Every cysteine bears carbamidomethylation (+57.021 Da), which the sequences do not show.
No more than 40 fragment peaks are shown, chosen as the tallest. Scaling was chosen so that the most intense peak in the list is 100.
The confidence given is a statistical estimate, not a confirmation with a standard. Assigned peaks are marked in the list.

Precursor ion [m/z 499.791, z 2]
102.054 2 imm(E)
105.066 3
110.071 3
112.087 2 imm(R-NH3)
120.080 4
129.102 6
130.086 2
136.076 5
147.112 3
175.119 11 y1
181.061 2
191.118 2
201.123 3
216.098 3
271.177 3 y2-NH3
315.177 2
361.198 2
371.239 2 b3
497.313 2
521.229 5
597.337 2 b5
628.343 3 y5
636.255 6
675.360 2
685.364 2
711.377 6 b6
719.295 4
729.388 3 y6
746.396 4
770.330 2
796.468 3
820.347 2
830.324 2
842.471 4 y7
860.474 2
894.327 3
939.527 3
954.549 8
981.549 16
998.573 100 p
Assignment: RLTPENLR
Certainty: 90%
PTMs: none
Calculated monoisotopic mass: 997.5669 Da
Bonds covered: 6 of 7
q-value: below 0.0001
Protein match: Serpin domain-containing protein (g.38630, A0A1B6G556)

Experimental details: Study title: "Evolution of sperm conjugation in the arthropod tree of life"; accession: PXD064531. Experimental condition: organism: Cuerna striata; material: spermatostyles (pooled from several males); extract: SDS-PAGE gel slice, in-gel tryptic digest; fraction: gel slice 4. Proteins were cut into peptides with trypsin. The instrument used was Orbitrap Fusion Lumos.